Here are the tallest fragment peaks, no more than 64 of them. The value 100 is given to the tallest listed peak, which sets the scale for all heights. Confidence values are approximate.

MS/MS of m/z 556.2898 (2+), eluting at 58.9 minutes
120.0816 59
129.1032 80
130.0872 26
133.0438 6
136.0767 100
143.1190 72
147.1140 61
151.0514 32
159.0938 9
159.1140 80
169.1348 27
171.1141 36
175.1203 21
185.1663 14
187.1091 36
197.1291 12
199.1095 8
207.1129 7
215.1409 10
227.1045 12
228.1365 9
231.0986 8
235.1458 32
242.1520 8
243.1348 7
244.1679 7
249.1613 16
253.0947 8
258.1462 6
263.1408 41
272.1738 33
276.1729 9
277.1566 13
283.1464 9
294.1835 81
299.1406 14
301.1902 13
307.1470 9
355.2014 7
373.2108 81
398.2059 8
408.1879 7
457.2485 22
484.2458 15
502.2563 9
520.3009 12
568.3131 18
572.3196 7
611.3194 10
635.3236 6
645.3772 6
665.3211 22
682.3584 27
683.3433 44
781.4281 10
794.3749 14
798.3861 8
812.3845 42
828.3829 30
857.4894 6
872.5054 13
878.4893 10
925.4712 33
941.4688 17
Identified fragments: 136.0767 Imm-Y, 373.2108 y3, 129.1032 y1-H2O, 143.1190 a2, 147.1140 y1, 171.1141 b2, 828.3829 y6, 130.0872 y1-NH3, 665.3211 y5, 941.4688 y7, 484.2458 y4-H2O, 502.2563 y4, 355.2014 y3-H2O, 258.1462 y2-H2O
Rank 1: AVIYYEPEK (secure, 99%)
Precursor mass error: +4.8 ppm | Intensity explained: 37% | Precursor neutral mass: 1110.565 Da | Stretches of unproven order: A1-V2, P7-E8

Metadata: Sample: Bombyx mori. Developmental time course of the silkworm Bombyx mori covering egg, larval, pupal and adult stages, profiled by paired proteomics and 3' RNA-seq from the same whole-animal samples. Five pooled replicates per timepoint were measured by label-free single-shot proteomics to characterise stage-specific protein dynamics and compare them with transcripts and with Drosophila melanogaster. The sample: material: whole animal; time: egg, freshly laid (white); stage: egg. The peptides come from proteins digested with trypsin. Fragmentation was carried out by HCD, with Orbitrap Exploris 480 as the instrument.